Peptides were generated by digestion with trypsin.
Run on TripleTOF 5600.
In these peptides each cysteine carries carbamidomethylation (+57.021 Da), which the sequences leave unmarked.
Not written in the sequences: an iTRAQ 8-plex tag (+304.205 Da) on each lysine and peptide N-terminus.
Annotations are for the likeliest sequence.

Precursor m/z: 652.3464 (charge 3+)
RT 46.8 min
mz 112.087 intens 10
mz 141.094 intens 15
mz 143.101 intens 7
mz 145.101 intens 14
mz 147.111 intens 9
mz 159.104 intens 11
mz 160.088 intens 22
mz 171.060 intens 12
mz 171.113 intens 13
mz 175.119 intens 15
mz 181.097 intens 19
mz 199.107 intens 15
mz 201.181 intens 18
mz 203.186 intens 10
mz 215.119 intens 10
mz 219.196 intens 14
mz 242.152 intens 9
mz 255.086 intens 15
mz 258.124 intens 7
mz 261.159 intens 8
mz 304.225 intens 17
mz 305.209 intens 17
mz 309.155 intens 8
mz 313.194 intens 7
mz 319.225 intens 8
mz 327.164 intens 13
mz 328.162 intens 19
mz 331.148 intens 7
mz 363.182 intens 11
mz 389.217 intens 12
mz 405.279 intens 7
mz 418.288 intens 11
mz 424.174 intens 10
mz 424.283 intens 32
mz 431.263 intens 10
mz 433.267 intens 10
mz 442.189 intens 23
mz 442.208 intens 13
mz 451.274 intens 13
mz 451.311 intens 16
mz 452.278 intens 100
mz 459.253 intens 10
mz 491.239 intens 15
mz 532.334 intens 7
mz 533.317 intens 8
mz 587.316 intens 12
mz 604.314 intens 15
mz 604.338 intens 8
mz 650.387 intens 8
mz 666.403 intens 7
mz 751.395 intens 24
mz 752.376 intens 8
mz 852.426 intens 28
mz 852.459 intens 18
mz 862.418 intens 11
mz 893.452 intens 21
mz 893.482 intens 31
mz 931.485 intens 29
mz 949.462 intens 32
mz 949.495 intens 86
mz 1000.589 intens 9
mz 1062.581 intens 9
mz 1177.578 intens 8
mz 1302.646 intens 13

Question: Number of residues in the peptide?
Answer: Residue count: 14.

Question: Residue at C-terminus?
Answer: Arginine, i.e. R.

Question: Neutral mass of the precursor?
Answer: By the relation M = (m/z − 1.00728) × 3, M is 1954.017 Da.

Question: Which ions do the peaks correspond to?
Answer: 175.119 -> y_1 +R | 363.182 -> y_3 +MG | 491.239 -> y_4 +Q | 604.314 -> y_5 +I | 751.395 -> y_6 +F | 852.426 -> y_7 +T | 949.495 -> y_8 +P | 1062.581 -> y_9 +L | 752.376 -> y_13^2+ | 452.278 -> b_1 +F | 650.387 -> b_3 +PT | 893.452 -> b_5 +QD | 931.485 -> y_8-H2O | 424.283 -> a_1 | 309.155 -> PTQ-H2O internal | 327.164 -> PTQ internal | 389.217 -> FIQ internal | 587.316 -> PTFIQ internal | 112.087 -> imm R-NH3

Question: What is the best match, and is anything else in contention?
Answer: FPTQDLPTFIQMGR
Confidence: confident, 99%

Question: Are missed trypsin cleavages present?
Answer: It has none.

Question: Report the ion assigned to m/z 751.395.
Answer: At m/z 751.395 the ion is y_6, which denotes the last 6 residues (FIQMGR), charge 1+.

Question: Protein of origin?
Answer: Pantothenate kinase 3 (Pank3, Q8R2W9), residues 87 to 100.

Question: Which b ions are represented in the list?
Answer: b1, b3 and b5.